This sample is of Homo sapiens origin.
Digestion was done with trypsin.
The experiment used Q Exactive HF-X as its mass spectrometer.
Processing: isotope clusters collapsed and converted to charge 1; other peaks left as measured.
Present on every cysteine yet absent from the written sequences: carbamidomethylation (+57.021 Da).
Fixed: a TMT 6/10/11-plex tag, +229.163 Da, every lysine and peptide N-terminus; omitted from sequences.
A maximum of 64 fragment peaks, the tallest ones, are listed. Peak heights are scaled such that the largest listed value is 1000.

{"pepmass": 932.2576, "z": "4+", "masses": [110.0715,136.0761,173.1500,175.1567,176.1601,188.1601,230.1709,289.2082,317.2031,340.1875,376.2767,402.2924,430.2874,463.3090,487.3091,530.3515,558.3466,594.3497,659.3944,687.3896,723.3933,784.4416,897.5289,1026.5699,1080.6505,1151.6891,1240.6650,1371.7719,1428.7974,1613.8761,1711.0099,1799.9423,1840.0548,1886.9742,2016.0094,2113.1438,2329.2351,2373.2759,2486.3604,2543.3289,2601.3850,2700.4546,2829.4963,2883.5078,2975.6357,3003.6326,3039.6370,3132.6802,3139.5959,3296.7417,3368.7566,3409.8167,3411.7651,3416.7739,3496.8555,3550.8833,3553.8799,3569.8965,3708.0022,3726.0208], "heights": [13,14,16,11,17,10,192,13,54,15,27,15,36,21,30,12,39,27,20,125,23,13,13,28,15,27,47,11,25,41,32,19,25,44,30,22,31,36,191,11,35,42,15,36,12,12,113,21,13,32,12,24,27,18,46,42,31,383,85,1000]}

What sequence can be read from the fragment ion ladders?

Precursor at m/z 932.2576 and 4+, hence neutral mass 3725.001 Da.

Reading the y ions from the C-terminus, with water plus a proton (19.018) as the start:
y1 376.2767: +357.2589 = K(+229.16)
y2 463.3090: +87.0323 = S
y3 594.3497: +131.0407 = M
y4 723.3933: +129.0436 = E
y5 1080.6505: +357.2572 = K(+229.16)
y6 1151.6891: +71.0386 = A
y8 1371.7719: +220.0828 = a gap, perhaps G + Y
y9 1428.7974: +57.0255 = G
y11 1613.8761: +185.0787 = a gap, perhaps A + N, or G + Q
y? 1799.9423: +186.0662 = a gap, perhaps W, or A + D, or E + G
y? 1886.9742: +87.0319 = S
y? 2016.0094: +129.0352 = E
y? 2373.2759: +357.2665 = K(+229.16)
y? 2486.3604: +113.0845 = L/I
y? 2601.3850: +115.0246 = D
y? 2700.4546: +99.0696 = V
y? 2829.4963: +129.0417 = E
y? 3039.6370: +210.1407 = a gap, perhaps L/I + P
y? 3296.7417: +257.1047 = a gap, perhaps A + W, or E + Q
y? 3409.8167: +113.0750 = L/I
From the last y ion to the whole peptide (MH+): 316.19 = S with the terminal +229.16

b series from the N-terminal end, starting value H+ (1.007):
b1 317.2031: +316.1958 = S with the terminal +229.16
b2 430.2874: +113.0843 = L/I
b3 487.3091: +57.0217 = G
b4 558.3466: +71.0375 = A
b5 687.3896: +129.0430 = E
b6 784.4416: +97.0520 = P
b7 897.5289: +113.0873 = L/I
b8 1026.5699: +129.0410 = E
b10 1240.6650: +214.0951 = a gap, perhaps D + V
b12 1711.0099: +470.3449 = a gap, perhaps K(+229.16) + L/I
b13 1840.0548: +129.0449 = E
b? 2113.1438: +273.0890 = a gap of unknown composition
b? 3003.6326: +890.4888 = a gap of unknown composition
b? 3132.6802: +129.0476 = E
Going from the last b ion to the whole peptide (MH+ minus water): 575.32 = a gap of unknown composition

The steps fix SLGAEPLEVDLKES(186.0662 Da)(185.0787 Da)G(220.0828 Da)AKEMSK, where a mass stands for residues that they leave open. I and L are not distinguished.

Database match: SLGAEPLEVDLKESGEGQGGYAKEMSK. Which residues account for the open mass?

186.0662 = GE (calculated 186.064)
185.0787 = GQ (calculated 185.080)
220.0828 = GY (calculated 220.085)
Peptide mass: 3725.000 Da (calculated).

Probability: 99%
Peak assignments: 376.2767 = y1+ +K, 463.3090 = y2+ +S, 594.3497 = y3+ +M, 723.3933 = y4+ +E, 1080.6505 = y5+ +K, 1151.6891 = y6+ +A, 1371.7719 = y8+ +GY, 1428.7974 = y9+ +G, 1613.8761 = y11+ +GQ, 1799.9423 = y13+ +GE, 1886.9742 = y14+ +S, 2016.0094 = y15+ +E, 2373.2759 = y16+ +K, 2486.3604 = y17+ +L, 2601.3850 = y18+ +D, 2700.4546 = y19+ +V, 2829.4963 = y20+ +E, 3039.6370 = y22+ +PL, 3296.7417 = y25+ +GAE, 3409.8167 = y26+ +L, 317.2031 = b1+ +S, 430.2874 = b2+ +L, 487.3091 = b3+ +G, 558.3466 = b4+ +A, 687.3896 = b5+ +E, 784.4416 = b6+ +P, 897.5289 = b7+ +L, 1026.5699 = b8+ +E, 1240.6650 = b10+ +VD, 1711.0099 = b12+ +LK, 1840.0548 = b13+ +E, 2113.1438 = b16+ +SGE, 3003.6326 = b23+, 3132.6802 = b24+ +E, 289.2082 = a1+, 402.2924 = a2+, 530.3515 = a4+, 659.3944 = a5+, 2975.6357 = a23+, 3726.0208 = precursor+, 340.1875 = int EPL, 136.0761 = imm. Y, 230.1709 = intact tag